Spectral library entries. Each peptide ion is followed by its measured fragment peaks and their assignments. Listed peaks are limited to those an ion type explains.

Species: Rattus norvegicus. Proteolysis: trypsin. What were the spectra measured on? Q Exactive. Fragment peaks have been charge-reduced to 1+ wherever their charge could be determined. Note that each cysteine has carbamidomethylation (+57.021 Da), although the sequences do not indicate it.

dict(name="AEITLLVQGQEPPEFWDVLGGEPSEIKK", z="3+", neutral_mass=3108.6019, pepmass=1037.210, msms=[(215.14, 9, "internal IT"), (227.10, 5, "internal EP"), (227.17, 5, "internal LL"), (228.13, 5, "internal VQ"), (275.21, 6, "y2"), (314.17, 8, "b3"), (324.16, 8, "internal EPP"), (328.22, 7, "internal ITL"), (388.29, 5, "y3"), (397.21, 20, "b4-H2O"), (415.22, 11, "b4"), (471.22, 5, "internal PPEF"), (510.29, 16, "b5-H2O"), (528.30, 10, "b5"), (641.38, 5, "b6"), (701.42, 29, "y6"), (772.33, 16, "internal PPEFWD"), (887.48, 6, "y8"), (944.50, 35, "y9"), (1057.59, 13, "y10"), (1156.66, 6, "y11"), (1177.07, 5, "y21-NH3^2"), (1271.68, 10, "y12"), (1457.76, 7, "y13"), (1604.82, 5, "y14"), (1830.92, 15, "y16"), (1927.98, 100, "y17")])
Reliability: confident, 99%

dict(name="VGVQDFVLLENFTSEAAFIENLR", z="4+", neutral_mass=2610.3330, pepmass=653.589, msms=[(189.09, 6, "internal TS"), (244.09, 21, "internal QD"), (288.12, 8, "internal SEA"), (357.17, 7, "internal LEN"), (384.22, 15, "b4"), (391.16, 7, "internal QDF"), (400.18, 6, "internal GVQD"), (402.24, 32, "y3"), (499.25, 12, "b5"), (531.29, 100, "y4"), (618.32, 7, "a6"), (644.37, 77, "y5"), (646.32, 28, "b6"), (717.39, 7, "a7"), (745.39, 22, "b7"), (791.44, 73, "y6"), (858.47, 18, "b8"), (862.48, 49, "y7"), (933.51, 17, "y8"), (971.55, 9, "b9"), (1062.56, 10, "y9"), (1149.59, 27, "y10"), (1250.64, 15, "y11")])
Reliability: confident, 99%

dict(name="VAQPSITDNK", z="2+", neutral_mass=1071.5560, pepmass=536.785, msms=[(84.04, 49, "immonium Q-NH3"), (84.08, 11, "immonium K-NH3"), (86.10, 22, "immonium L/I"), (101.07, 100, "immonium Q"), (129.10, 22, "y1-H2O"), (143.12, 30, "a2"), (147.11, 12, "y1"), (171.11, 36, "b2"), (261.16, 41, "y2"), (299.17, 10, "b3"), (376.18, 13, "y3"), (477.23, 35, "y4"), (677.35, 11, "y6"), (774.40, 67, "y7")])
Reliability: confident, 99%